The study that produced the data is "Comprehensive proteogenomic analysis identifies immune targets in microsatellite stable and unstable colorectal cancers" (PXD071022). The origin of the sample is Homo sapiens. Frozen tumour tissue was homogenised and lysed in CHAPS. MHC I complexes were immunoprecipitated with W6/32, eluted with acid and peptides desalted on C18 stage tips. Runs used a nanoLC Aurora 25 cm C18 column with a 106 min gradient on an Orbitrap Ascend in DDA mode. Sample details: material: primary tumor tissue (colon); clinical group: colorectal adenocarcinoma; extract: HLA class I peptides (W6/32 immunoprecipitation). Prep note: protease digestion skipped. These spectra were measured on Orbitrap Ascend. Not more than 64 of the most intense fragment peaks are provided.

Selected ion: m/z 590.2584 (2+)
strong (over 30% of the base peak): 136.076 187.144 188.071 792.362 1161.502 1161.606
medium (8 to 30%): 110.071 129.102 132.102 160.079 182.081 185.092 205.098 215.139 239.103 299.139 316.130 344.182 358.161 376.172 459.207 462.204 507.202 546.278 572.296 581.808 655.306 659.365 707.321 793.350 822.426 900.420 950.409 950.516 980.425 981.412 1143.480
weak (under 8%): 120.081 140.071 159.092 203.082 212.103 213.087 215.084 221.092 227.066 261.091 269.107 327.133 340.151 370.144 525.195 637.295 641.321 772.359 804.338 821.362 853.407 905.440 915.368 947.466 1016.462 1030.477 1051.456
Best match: QTENSLHMGY
Match probability: 99%
Mods: none; Molecular formula: C49H74N14O18S; Error: -0.3 ppm; Backbone bonds with an ion: 8 of 9; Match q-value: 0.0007; From protein: Krev interaction trapped protein 1 (KRIT1, O00522); Location: 201-210; Species: Homo sapiens
What each peak is: 110.07 is imm H | 136.08 is imm Y | 182.08 is y1 | 212.10 is b2-H2O | 213.09 is b2-NH3 | 221.09 is y2-H2O | 239.10 is y2 | 370.14 is y3 | 462.20 is b8-H2O++ | 507.20 is y4 | 655.31 is b6-H2O | 707.32 is y6 | 792.36 is b7-H2O | 793.35 is b7-NH3 | 804.34 is y7-NH3 | 821.36 is y7 | 950.41 is y8 | 980.43 is b9-H2O | 981.41 is b9-NH3 | 1051.46 is y9